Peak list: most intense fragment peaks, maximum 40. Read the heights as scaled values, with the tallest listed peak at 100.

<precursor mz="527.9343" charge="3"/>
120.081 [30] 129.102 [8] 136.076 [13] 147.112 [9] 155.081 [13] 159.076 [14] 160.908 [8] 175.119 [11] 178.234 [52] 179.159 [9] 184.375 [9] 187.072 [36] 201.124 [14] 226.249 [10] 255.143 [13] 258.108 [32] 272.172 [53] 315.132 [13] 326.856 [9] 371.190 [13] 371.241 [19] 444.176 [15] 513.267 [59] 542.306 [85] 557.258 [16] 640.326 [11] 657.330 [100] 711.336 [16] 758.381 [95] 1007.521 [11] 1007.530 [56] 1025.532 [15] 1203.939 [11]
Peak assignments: 155.081 [PG internal] | 159.076 [a_2] | 175.119 [y_1] | 187.072 [b_2] | 255.143 [y_2-NH3] | 258.108 [EQ internal] | 272.172 [y_2] | 315.132 [b_3] | 371.190 [QEI internal] | 371.241 [y_3] | 444.176 [b_4] | 513.267 [y_10^2] | 542.306 [y_5] | 557.258 [b_5] | 657.330 [y_6] | 711.336 [b_7] | 758.381 [y_7] | 1007.530 [y_10-H2O] | 1025.532 [y_10]
Candidate: GEQEIPGLTDGNVPR - 99%
Modified residues: none; Theoretical neutral mass: 1580.7794 Da; Cleavages seen: 11 of 14; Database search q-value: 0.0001; Observed mass: 1580.781 Da; Stretches of unproven order: G1-E2, P6-G7, G11-N12

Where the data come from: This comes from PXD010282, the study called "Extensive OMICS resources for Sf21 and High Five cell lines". Organisms in this study: Spodoptera frugiperda and Trichoplusia ni. Sample details: strain: High Five; material: cells; extract: tryptic peptides, high pH reversed-phase prefractionated; method: MaxQuant Andromeda peak list, HCD FTMS. The peptides result from digestion with trypsin. The software merged each recognised isotope cluster into one peak at charge 1.